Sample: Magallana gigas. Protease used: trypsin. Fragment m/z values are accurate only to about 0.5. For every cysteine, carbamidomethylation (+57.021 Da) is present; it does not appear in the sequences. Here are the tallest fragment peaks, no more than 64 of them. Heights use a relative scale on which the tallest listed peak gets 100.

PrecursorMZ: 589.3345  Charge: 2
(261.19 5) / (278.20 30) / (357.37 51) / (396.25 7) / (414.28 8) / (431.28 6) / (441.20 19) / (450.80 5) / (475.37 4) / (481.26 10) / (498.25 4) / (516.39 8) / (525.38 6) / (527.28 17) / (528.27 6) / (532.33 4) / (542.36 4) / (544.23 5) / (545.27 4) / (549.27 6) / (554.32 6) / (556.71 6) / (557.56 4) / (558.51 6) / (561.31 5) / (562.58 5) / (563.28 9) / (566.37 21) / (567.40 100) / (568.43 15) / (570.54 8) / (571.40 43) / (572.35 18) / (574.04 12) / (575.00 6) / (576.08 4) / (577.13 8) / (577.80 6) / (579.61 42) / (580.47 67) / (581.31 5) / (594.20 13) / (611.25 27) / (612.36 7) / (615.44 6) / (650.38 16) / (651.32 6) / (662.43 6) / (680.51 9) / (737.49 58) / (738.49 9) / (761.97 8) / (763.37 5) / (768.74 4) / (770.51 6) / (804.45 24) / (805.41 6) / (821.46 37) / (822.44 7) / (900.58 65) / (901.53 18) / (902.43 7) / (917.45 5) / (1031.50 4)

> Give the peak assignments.
357.37 y3; 567.40 y5; 680.51 y6; 737.49 y7; 900.58 y8; 450.80 y8++; 278.20 b2; 441.20 b3; 498.25 b4; 611.25 b5; 821.46 b7; 1031.50 b9; 662.43 y6-H2O; 261.19 b2-NH3; 481.26 b4-NH3; 594.20 b5-NH3; 804.45 b7-NH3; 580.47 p-H2O++; 568.43 y5 isotope; 612.36 b5 isotope; 738.49 y7 isotope; 805.41 b7-NH3 isotope; 822.44 b7 isotope; 901.53 y8 isotope

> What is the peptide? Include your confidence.
YNYGLPIPLK (secure, 99%)

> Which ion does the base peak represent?
m/z 567.40 is labelled y5, which refers to the last 5 residues (PIPLK), charge 1+.

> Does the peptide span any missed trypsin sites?
No, none.

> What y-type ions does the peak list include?
y3, y5, y6, y7 and y8.

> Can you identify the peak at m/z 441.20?
At m/z 441.20: b3, corresponding to the first 3 residues (YNY), charge 1+.